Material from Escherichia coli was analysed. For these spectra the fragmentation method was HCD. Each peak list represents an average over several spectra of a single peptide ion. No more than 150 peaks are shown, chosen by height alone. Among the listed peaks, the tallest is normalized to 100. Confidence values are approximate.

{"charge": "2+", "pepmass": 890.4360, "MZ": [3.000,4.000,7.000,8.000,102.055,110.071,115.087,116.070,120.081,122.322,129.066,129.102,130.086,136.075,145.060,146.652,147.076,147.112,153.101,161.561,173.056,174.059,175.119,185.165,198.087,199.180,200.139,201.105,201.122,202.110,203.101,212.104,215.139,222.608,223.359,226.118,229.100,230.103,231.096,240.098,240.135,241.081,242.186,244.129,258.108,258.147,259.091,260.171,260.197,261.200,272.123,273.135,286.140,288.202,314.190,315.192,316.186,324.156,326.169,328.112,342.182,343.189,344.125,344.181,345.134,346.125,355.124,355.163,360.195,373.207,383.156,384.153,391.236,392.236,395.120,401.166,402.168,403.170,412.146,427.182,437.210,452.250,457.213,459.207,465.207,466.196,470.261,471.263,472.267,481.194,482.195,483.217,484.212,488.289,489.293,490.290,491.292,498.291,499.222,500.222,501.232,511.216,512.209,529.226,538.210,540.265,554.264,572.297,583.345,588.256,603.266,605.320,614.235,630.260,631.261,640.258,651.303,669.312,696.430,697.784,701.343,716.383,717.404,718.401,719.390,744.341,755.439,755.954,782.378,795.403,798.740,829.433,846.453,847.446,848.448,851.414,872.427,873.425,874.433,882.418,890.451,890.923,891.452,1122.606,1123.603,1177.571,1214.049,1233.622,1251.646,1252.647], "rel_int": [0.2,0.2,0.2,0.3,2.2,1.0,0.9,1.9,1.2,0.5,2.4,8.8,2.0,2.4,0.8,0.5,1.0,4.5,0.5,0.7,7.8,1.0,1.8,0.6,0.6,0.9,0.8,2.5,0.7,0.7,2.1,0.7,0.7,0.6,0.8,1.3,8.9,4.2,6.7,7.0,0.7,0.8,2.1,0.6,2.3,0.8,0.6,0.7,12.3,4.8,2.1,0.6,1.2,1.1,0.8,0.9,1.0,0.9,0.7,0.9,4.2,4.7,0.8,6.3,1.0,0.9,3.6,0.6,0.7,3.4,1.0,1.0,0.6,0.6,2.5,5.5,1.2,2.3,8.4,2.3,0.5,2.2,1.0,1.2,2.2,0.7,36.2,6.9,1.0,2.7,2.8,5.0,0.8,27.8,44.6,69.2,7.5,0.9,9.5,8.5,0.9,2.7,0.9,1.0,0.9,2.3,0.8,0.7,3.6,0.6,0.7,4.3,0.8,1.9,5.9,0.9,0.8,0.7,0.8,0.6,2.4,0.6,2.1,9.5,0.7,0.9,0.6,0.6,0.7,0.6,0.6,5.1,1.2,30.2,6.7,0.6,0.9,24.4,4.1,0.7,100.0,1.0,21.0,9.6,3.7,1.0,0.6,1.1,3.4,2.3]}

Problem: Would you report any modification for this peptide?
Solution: No modification to report.

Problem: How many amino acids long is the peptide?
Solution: 16 residues in total.

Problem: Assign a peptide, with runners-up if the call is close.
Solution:
#1 EQDGVEPDDVILPPEK - 0.99

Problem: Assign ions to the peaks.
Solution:
147.112: y_1
373.207: y_3
470.261: y_4
583.345: y_5
696.430: y_6
1122.606: y_10
1251.646: y_11
258.108: b_2
529.226: b_5
129.102: y_1-H2O
130.086: y_1-NH3
258.147: y_2-H2O
452.250: y_4-H2O
1233.622: y_11-H2O
240.098: b_2-H2O
241.081: b_2-NH3
355.124: b_3-H2O
412.146: b_4-H2O
511.216: b_5-H2O
640.258: b_6-H2O
102.055: a_1
501.232: a_5
272.123: internal DGV
286.140: internal GVE
324.156: internal PPE
326.169: internal VEP
328.112: internal PDD
401.166: internal DGVE
427.182: internal PDDV
540.265: internal PDDVI
402.168: internal DGVE iso1
471.263: y_4 iso1
472.267: y_4 iso2
1123.603: y_10 iso1
1252.647: y_11 iso1